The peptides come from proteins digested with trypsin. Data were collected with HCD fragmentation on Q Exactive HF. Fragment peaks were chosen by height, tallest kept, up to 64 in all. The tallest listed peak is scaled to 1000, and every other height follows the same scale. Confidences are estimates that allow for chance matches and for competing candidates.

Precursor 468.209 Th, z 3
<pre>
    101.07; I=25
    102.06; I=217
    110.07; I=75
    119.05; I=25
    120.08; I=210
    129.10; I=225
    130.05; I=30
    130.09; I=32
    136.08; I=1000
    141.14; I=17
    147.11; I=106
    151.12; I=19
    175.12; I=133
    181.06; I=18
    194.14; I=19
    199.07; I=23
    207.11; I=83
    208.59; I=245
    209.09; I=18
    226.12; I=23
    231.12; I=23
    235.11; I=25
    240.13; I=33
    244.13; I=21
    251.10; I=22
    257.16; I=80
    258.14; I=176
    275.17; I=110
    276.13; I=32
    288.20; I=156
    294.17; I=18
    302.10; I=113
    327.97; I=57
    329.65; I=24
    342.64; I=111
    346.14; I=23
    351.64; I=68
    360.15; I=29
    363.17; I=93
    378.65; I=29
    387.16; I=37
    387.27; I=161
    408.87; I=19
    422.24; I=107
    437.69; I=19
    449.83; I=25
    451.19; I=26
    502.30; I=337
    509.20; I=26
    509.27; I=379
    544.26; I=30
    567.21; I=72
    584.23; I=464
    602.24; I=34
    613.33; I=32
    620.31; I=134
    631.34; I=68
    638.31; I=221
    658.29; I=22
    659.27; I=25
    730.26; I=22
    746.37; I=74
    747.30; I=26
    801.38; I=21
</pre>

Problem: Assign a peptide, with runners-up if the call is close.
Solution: {"EDKNDYESFQK": "99%"}

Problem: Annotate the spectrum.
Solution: 101.07 [imm Q]; 102.06 [a1]; 120.08 [imm F]; 129.10 [y1-H2O]; 130.09 [y1-NH3]; 136.08 [imm Y]; 147.11 [y1]; 235.11 [b4-H2O^2+]; 257.16 [y2-H2O]; 258.14 [y2-NH3]; 275.17 [y2]; 276.13 [int FQ]; 422.24 [y3]; 509.27 [y4]; 584.23 [b5-H2O]; 602.24 [b5]; 638.31 [y5]; 747.30 [b6-H2O]; 801.38 [y6]
Probably mixed in: DKHYNDEDVIR [z=3] - 175.12 [y1]; 244.13 [b2]; 288.20 [y2]; 387.27 [y3]; 502.30 [y4]; 631.34 [y5]; 658.29 [b5]; 746.37 [y6]